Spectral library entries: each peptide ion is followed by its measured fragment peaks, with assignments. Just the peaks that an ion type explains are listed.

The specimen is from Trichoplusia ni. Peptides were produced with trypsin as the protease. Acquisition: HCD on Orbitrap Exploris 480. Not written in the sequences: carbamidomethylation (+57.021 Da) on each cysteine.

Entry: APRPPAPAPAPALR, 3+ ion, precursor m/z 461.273
141.103 = 35 [a2]
158.094 = 1 [y1-NH3]
169.098 = 30 [b2]
175.120 = 12 [y1]
211.631 = 3 [b4++]
228.651 = 13 [y4++]
240.137 = 1 [internal-APA]
260.158 = 4 [b5++]
266.152 = 2 [internal-PPA]
271.178 = 3 [y2-NH3]
282.183 = 4 [internal-PAL]
288.205 = 2 [y2]
295.676 = 5 [b6++]
312.697 = 17 [y6++]
325.201 = 7 [b3]
337.190 = 2 [internal-PAPA]
344.202 = 17 [b7++]
351.216 = 2 [internal-PRP]
359.243 = 4 [y3]
379.721 = 6 [b8++]
396.742 = 2 [y8++]
422.255 = 4 [b4]
428.248 = 2 [b9++]
439.269 = 7 [y4-NH3]
450.275 = 1 [internal-PAPAL]
456.296 = 57 [y4]
510.310 = 1 [y5-NH3]
519.307 = 10 [b5]
527.333 = 13 [y5]
562.350 = 26 [a6]
590.345 = 86 [b6]
607.362 = 5 [y12++]
616.361 = 5 [internal-PRPPAP]
624.387 = 100 [y6]
655.896 = 2 [y13++]
659.404 = 2 [a7]
687.399 = 5 [b7]
695.424 = 13 [y7]
730.441 = 23 [a8]
758.436 = 27 [b8]
792.479 = 7 [y8]
926.529 = 1 [b10]
Estimated probability: 0.99

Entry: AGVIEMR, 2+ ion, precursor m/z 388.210
129.067 = 14 [b2]
129.103 = 15 [internal-GV-CO]
157.098 = 3 [internal-GV]
158.094 = 5 [y1-NH3]
175.120 = 17 [y1]
185.166 = 12 [internal-VI-CO]
200.141 = 2 [a3]
213.161 = 3 [internal-VI]
215.141 = 2 [internal-IE-CO]
228.136 = 13 [b3]
243.135 = 4 [internal-IE]
270.183 = 1 [internal-GVI]
274.648 = 5 [y4++]
289.135 = 8 [y2-NH3]
306.161 = 43 [y2]
417.194 = 4 [y3-H2O]
418.176 = 3 [y3-NH3]
435.205 = 51 [y3]
530.278 = 1 [y4-H2O]
531.263 = 3 [y4-NH3]
548.290 = 100 [y4]
647.359 = 18 [y5]
704.381 = 38 [y6]
Estimated probability: 0.99

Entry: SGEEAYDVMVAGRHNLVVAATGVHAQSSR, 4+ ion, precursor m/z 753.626
136.077 = 47 [Y immonium]
145.062 = 64 [b2]
173.093 = 26 [internal-AT]
183.078 = 23 [internal-EA-H2O]
187.073 = 29 [internal-GE]
201.089 = 37 [internal-EA]
259.095 = 37 [internal-EE]
274.105 = 83 [b3]
343.175 = 60 [y6++]
403.150 = 39 [b4]
421.223 = 23 [y8++]
456.176 = 20 [b5-H2O]
471.745 = 37 [y9++]
474.187 = 48 [b5]
477.245 = 25 [y4]
548.284 = 73 [y5]
592.316 = 25 [y12++]
677.383 = 25 [y20+++]
685.341 = 82 [y6]
721.057 = 63 [y21+++]
749.377 = 86 [prec-NH3++++]
784.416 = 23 [y7]
792.420 = 34 [y23+++]
841.434 = 100 [y8]
846.777 = 57 [y24+++]
870.461 = 38 [y25+++]
913.469 = 24 [y26+++]
930.507 = 42 [y18++]
942.478 = 72 [y9]
966.028 = 44 [y19++]
1013.514 = 76 [y10]
1015.557 = 31 [y20++]
1081.085 = 36 [y21++]
1084.559 = 92 [y11]
1183.628 = 94 [y12]
Estimated probability: 0.99

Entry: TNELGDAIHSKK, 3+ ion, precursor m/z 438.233
129.103 = 54 [y1-H2O]
130.087 = 26 [y1-NH3]
147.114 = 39 [y1]
171.114 = 10 [internal-LG]
173.057 = 10 [internal-GD]
188.104 = 15 [a2]
198.089 = 14 [b2-H2O]
199.072 = 33 [b2-NH3]
216.099 = 86 [b2]
216.135 = 13 [internal-SK]
225.100 = 18 [internal-HS]
226.083 = 14 [internal-NE-H2O]
244.094 = 52 [internal-NE]
275.209 = 11 [y2]
286.141 = 10 [internal-LGD]
328.116 = 30 [b3-NH3]
342.216 = 43 [y6++]
344.232 = 9 [y3-H2O]
345.143 = 15 [b3]
353.195 = 19 [internal-HSK]
357.178 = 11 [internal-NEL]
362.242 = 39 [y3]
399.729 = 14 [y7++]
419.234 = 16 [y8-H2O++]
428.240 = 100 [y8++]
475.777 = 15 [y9-H2O++]
481.291 = 17 [y4-H2O]
484.783 = 44 [y9++]
499.301 = 64 [y4]
540.298 = 28 [y10-H2O++]
549.305 = 11 [y10++]
606.328 = 11 [y11++]
612.388 = 21 [y5]
683.424 = 35 [y6]
798.453 = 19 [y7]
837.459 = 10 [y8-H2O]
855.473 = 90 [y8]
968.561 = 23 [y9]
Estimated probability: 0.99